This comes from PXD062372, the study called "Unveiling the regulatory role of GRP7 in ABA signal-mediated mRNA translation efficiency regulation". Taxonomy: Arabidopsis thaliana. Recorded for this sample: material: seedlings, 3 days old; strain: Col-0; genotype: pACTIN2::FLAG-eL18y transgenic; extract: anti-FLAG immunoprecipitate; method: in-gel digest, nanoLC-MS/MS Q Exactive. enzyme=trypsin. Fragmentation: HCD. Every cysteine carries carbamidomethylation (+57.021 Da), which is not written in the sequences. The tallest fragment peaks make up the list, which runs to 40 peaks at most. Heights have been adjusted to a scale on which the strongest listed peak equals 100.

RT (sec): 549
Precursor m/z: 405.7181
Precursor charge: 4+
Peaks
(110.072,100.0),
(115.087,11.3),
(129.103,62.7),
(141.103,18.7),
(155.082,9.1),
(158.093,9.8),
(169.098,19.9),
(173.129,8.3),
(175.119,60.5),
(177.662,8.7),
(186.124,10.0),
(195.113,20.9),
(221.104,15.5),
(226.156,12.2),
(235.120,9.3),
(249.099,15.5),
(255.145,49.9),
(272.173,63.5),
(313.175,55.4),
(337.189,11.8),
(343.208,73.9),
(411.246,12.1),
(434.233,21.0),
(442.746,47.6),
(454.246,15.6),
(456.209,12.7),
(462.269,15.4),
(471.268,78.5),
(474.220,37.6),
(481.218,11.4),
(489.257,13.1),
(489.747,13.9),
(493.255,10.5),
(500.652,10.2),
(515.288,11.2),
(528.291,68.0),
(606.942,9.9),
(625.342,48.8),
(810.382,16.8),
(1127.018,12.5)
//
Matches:
1. KEDTPKPAQPGQAPR [99%]
Modifications: none
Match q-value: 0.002
Residues whose order the peaks leave open: K1-T4, P5-A8
Identified fragments:
175.119,y1
272.173,y2
343.208,y3
471.268,y4
528.291,y5
625.342,y6
313.175,y6 2+
474.220,b4
434.233,b8 2+
158.093,y1-NH3
255.145,y2-NH3
454.246,y4-NH3
456.209,b4-H2O
489.257,b9-H2O 2+
489.747,b9-NH3 2+
141.103,internal PA-CO
155.082,internal PG
169.098,internal PA
226.156,internal PK